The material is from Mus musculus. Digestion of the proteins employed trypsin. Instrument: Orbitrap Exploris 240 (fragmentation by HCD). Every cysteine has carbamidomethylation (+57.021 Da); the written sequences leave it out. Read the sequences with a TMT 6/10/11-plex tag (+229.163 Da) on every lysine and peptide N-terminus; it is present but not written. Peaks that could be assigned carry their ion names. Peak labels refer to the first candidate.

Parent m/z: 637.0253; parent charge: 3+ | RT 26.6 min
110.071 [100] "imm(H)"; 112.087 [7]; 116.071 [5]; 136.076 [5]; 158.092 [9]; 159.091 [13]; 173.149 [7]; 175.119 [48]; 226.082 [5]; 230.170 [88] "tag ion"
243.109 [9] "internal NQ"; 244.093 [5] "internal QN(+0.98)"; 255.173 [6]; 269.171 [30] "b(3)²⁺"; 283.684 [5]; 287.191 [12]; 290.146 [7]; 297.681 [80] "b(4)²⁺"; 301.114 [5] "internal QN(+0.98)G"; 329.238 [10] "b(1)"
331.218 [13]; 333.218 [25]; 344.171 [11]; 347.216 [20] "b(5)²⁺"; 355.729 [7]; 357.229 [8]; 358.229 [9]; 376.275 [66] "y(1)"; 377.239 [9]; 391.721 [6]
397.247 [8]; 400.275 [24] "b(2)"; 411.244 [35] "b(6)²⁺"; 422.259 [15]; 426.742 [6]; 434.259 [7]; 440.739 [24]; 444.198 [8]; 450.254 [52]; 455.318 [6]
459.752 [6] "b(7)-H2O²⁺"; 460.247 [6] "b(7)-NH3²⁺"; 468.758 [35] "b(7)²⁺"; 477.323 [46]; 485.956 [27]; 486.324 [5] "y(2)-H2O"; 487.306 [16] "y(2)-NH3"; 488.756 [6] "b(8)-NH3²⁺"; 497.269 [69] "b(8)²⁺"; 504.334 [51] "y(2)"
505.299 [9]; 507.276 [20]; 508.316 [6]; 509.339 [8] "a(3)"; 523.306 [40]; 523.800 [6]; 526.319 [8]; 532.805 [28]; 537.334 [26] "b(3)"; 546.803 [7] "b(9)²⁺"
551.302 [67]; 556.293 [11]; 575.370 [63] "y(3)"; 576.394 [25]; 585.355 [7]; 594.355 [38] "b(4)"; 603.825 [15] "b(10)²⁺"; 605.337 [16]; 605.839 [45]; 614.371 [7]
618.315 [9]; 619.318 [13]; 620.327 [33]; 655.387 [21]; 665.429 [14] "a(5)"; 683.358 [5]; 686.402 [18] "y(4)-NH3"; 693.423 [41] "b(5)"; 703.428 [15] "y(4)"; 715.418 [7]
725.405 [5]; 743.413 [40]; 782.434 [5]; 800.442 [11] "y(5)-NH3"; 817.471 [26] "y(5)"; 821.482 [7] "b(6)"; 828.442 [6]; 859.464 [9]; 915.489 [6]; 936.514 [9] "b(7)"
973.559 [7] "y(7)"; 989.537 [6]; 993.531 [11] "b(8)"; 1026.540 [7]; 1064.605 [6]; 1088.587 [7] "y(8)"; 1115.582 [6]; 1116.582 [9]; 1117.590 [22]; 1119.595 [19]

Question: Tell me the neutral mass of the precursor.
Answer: Result 1908.054 Da; calc: (m/z − 1.00728) × 3.

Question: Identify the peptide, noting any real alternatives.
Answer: VAHGVQN(+0.98)GVNQAQK, 99%